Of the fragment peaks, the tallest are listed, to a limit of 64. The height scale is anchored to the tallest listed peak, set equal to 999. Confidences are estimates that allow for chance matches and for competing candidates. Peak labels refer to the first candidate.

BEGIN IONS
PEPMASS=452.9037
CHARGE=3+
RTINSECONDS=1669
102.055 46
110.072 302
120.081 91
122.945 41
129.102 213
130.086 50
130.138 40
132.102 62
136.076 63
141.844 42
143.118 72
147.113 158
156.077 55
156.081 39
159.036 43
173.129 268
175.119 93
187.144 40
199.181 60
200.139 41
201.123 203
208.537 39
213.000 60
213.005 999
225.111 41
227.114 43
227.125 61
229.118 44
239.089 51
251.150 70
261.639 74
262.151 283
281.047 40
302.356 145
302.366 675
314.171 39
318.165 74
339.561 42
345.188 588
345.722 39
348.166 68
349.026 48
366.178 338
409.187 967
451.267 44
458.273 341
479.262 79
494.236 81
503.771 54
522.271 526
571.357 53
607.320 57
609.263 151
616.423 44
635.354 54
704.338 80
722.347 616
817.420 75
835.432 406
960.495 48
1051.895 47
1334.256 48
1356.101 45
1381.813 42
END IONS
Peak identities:
175.119,y1 +R
262.151,y2 +S
409.187,y3 +M[+15.9949]
522.271,y4 +I
261.639,y4++
635.354,y5 +L
229.118,b2 +LD
366.178,b3 +H
479.262,b4 +L
607.320,b6 +GA
722.347,b7 +D
835.432,b8 +L
345.188,y3-CH4SO
458.273,y4-CH4SO
571.357,y5-CH4SO
348.166,b3-H2O
704.338,b7-H2O
817.420,b8-H2O
201.123,a2
451.267,a4
251.150,int HL
110.072,imm. H
Interpretation: LDHLGADLIM[+15.9949]SR 0.99
Mods: oxidation on M10
Theoretical neutral mass: 1355.6867 Da
Intensity explained: 55%
Bond coverage: 9 of 11
Taxon: Legionella pneumophila
Precursor neutral mass: 1355.689 Da
Order taken from the database: L1-D2, G5-A6

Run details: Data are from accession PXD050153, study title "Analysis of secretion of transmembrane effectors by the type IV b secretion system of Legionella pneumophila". The material is from Legionella pneumophila. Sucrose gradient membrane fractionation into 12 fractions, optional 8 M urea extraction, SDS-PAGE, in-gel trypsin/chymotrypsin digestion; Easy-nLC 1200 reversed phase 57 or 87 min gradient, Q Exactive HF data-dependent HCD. Digested with trypsin. Fragmentation = HCD.